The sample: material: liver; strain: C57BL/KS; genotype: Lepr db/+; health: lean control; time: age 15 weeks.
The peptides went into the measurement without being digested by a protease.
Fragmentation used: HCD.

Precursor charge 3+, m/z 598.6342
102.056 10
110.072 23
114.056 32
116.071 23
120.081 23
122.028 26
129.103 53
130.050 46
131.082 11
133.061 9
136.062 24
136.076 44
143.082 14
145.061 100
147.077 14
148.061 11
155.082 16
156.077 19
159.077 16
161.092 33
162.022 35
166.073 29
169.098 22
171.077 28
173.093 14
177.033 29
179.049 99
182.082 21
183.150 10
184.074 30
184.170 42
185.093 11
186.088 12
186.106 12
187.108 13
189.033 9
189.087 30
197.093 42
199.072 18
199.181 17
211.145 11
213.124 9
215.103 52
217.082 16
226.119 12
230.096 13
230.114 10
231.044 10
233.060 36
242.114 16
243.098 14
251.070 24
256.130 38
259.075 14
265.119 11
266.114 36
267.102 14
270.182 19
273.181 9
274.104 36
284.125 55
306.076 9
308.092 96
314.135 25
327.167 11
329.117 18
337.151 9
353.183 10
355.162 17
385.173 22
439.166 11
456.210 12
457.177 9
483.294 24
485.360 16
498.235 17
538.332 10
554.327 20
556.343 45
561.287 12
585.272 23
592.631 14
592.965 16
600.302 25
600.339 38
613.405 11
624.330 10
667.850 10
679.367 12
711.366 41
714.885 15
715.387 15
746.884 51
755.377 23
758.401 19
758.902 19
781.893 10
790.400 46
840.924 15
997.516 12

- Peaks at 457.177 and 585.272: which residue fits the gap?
  The two peaks differ by 128.095; this matches lysine (K), residue mass 128.095.

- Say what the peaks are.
  imm H: 110.07
b1: 114.06
imm Y: 136.08
y1: 182.08
a2: 187.11
b2-H2O: 197.09
b2: 215.10
y2-CH4SO: 265.12
b3-H2O: 284.13
y2: 329.12
b4-H2O: 355.16
y3-H2O: 439.17
y3: 457.18
y4: 585.27
parent-H2O+++: 592.63
parent-NH3+++: 592.97
y10++: 624.33
y11++: 667.85
y12-CH4SO++: 679.37
y12++: 711.37
y13-CH4SO++: 714.89
y13-CH4SO++ iso1: 715.39
y13++: 746.88
y6: 755.38
y14-CH4SO++: 758.40
y14-CH4SO++ iso1: 758.90
y14-NH3++: 781.89
y14++: 790.40
y15++: 840.92
y8: 997.52

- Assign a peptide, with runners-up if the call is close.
  [Acetyl]-ATSASSHLNKGIKQM[Oxidation]Y
Estimated confidence: 99%

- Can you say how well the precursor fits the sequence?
  Against the calculated m/z of 598.6332, the error is +1.7 ppm.

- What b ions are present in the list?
  b1 and b2.